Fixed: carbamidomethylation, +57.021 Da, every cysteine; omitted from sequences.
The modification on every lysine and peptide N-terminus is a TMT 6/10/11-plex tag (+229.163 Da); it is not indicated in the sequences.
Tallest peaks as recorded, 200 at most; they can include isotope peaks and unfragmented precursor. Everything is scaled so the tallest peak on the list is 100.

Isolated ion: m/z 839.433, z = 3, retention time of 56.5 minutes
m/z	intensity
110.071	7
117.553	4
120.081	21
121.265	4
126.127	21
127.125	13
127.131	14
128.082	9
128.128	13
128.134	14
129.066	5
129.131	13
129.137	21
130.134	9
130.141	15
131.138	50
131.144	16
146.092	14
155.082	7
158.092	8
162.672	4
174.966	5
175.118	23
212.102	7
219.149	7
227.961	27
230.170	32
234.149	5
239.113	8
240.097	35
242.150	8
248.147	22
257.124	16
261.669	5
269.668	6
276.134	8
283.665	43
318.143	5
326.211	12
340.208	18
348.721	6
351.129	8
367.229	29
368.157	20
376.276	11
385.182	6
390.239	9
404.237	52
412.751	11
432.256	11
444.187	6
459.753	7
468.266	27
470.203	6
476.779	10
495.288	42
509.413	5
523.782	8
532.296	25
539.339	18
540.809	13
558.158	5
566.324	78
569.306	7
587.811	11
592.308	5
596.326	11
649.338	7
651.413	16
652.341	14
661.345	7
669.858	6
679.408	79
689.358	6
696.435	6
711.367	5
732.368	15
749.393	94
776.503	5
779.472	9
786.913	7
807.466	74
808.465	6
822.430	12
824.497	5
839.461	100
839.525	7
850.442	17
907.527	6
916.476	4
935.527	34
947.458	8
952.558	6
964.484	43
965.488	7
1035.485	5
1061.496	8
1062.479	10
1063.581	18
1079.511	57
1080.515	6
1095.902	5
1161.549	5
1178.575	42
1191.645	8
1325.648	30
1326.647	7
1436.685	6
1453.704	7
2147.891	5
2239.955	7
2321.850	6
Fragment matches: {"110.071": "H immonium", "120.081": "F immonium", "126.127": "tag reporter", "127.125": "tag reporter", "127.131": "tag reporter", "128.128": "tag reporter", "128.134": "tag reporter", "129.131": "tag reporter", "129.137": "tag reporter", "130.134": "tag reporter", "130.141": "tag reporter", "131.138": "tag reporter", "131.144": "tag reporter", "155.082": "int. PG", "158.092": "y1-NH3", "175.118": "y1", "230.170": "tag ion", "242.150": "int. LQ", "248.147": "b2++", "257.124": "int. QQ", "276.134": "int. QF", "283.665": "b3++", "318.143": "int. PGY", "340.208": "b4++", "367.229": "b1", "385.182": "int. QQQ", "404.237": "b5++", "432.256": "y4", "459.753": "b6-NH3++", "468.266": "b6++", "495.288": "b2", "523.782": "b7-NH3++", "532.296": "b7++", "566.324": "b3", "587.811": "b8-NH3++", "596.326": "b8++", "651.413": "a4", "652.341": "y6", "661.345": "b9-NH3++", "669.858": "b9++", "679.408": "b4", "732.368": "y7-NH3", "749.393": "y7", "779.472": "a5", "807.466": "b5", "808.465": "b5 M+1", "850.442": "y8", "907.527": "a6", "935.527": "b6", "947.458": "y9-NH3", "964.484": "y9", "965.488": "y9 M+1", "1061.496": "y10-H2O", "1062.479": "y10-NH3", "1063.581": "b7", "1079.511": "y10", "1080.515": "y10 M+1", "1161.549": "y11-NH3", "1178.575": "y11", "1191.645": "b8", "1325.648": "y12", "1326.647": "y12 M+1", "1436.685": "y13-NH3", "1453.704": "y13"}
Candidates:
1) HQALQQQQFVDNTPGYGSLR, 99%
Monoisotopic mass: 2515.2771 Da
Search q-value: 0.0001
Measured neutral mass: 2515.277 Da
Order not shown by the fragments: G15-Y16, G17-L19

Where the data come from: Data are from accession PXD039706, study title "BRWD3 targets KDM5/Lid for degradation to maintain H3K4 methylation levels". Species: Drosophila melanogaster. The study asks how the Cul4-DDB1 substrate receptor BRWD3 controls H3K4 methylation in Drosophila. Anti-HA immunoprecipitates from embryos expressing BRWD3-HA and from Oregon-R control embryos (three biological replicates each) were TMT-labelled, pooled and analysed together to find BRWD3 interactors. Sample details: material: embryos; time: 18-24 h after egg laying; extract: anti-HA immunoprecipitation; mixed conditions: BRWD3-HA IP and Oregon-R control IP, 3 replicates each. The protease used was trypsin. Instrument: Orbitrap Fusion; fragmentation: HCD.